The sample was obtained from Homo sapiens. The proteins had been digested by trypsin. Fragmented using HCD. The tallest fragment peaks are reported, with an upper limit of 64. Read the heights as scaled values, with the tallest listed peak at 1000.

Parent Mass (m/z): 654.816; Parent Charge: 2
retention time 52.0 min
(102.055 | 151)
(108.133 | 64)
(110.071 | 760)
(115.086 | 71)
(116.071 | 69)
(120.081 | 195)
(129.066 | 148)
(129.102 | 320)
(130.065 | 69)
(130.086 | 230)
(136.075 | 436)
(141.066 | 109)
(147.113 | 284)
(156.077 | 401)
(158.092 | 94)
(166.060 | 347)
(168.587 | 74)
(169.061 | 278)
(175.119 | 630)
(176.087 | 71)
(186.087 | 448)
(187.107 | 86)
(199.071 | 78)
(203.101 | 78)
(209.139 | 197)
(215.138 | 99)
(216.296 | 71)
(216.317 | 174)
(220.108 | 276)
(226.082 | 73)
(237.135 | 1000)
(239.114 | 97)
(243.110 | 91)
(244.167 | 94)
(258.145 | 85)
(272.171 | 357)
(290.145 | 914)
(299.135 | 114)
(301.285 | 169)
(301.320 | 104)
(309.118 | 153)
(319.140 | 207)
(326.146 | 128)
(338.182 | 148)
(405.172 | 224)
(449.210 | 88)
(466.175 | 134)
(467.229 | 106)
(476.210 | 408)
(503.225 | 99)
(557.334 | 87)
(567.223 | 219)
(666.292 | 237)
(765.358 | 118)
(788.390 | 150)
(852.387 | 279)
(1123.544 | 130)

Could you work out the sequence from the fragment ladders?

From precursor m/z 654.816 and charge 2+, the neutral mass comes to 1307.617 Da.

y ladder from the C-terminus, baseline water + proton = 19.018:
y1 156.077: +137.059 = H
y2 319.140: +163.063 = Y
y3 466.175: +147.035 = M(+15.99)
y4 567.223: +101.048 = T
y5 666.292: +99.069 = V
y6 765.358: +99.066 = V
y7 852.387: +87.029 = S
y 1123.544: +271.157 = residues not identified by this step
Taking the last y ion from MH+ leaves 185.08 = maybe A + N, or G + Q; order not shown

From a start of one proton (1.007), the b ions read from the N-terminal end:
b2 186.087: +185.080 = maybe A + N, or G + Q; order not shown
b3 243.110: +57.023 = G

Across the two ladders, b 243.110 to the complement of y 852.387: 214.13 = maybe L/I + T; order not shown

These steps get as far as <185.080>G<214.13>SVVTM(ox)YH, leaving the gaps open.

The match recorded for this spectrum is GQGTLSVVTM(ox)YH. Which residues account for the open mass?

GQ weighs 185.080, for the gap of 185.080.
TL weighs 214.132, for the gap of 214.13.
Its calculated mass is 1307.618 Da, and the precursor gives 1307.617.

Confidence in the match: 0.99
Fragment assignments:
110.071,immonium H
136.075,immonium Y
156.077,y1
158.092,a2
169.061,b2-NH3
186.087,b2
226.082,b3-NH3
243.110,b3
319.140,y2
326.146,b4-H2O
466.175,y3
503.225,y4-CH4SO
567.223,y4
666.292,y5
765.358,y6
788.390,y7-CH4SO
852.387,y7
1123.544,y10